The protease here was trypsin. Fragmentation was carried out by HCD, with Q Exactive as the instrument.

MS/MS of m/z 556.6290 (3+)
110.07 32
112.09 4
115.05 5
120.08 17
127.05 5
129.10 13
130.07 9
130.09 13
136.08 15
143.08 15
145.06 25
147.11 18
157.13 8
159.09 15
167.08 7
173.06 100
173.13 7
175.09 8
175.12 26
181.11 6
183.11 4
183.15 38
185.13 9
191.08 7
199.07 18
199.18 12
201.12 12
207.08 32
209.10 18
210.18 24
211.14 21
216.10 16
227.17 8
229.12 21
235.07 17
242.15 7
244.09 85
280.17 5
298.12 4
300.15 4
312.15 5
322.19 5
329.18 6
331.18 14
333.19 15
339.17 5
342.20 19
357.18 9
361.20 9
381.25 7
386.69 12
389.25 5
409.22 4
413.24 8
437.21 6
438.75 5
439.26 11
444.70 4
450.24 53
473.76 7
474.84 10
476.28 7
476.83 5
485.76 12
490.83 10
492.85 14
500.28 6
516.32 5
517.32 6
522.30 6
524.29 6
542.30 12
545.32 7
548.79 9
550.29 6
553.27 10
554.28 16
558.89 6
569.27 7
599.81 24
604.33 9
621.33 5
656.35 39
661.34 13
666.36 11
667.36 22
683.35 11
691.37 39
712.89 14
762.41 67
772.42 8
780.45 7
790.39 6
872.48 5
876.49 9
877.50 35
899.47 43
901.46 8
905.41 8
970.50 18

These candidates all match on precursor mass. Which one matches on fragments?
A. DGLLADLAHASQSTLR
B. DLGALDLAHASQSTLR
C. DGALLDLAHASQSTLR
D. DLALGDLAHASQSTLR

Candidate C. Tally of matched b and y ions: 13 for A, 15 for B, 17 for C and 15 for D.

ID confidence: firm, 99%
Identified fragments:
173.06 b2
244.09 b3
762.41 y7
450.24 y8 2+
899.47 y8
691.37 y6
656.35 y12 2+
110.07 imm(H)
175.12 y1
145.06 a2
599.81 y11 2+
229.12 int. LD
342.20 int. LLD
970.50 y9
209.10 int. AH
216.10 a3
712.89 y13 2+
485.76 y9 2+
199.18 int. LL-CO
201.12 int. LD-CO
542.30 y10 2+
185.13 int. AL
604.33 y5
357.18 b4
157.13 int. AL-CO
227.17 int. LL
413.24 int. ALLD
476.28 y4
242.15 int. GAL
437.21 int. DLAH
329.18 a4
181.11 int. AH-CO
339.17 b4-H2O
322.19 int. LAH
389.25 y3
300.15 int. DLA
112.09 imm(R-NH3)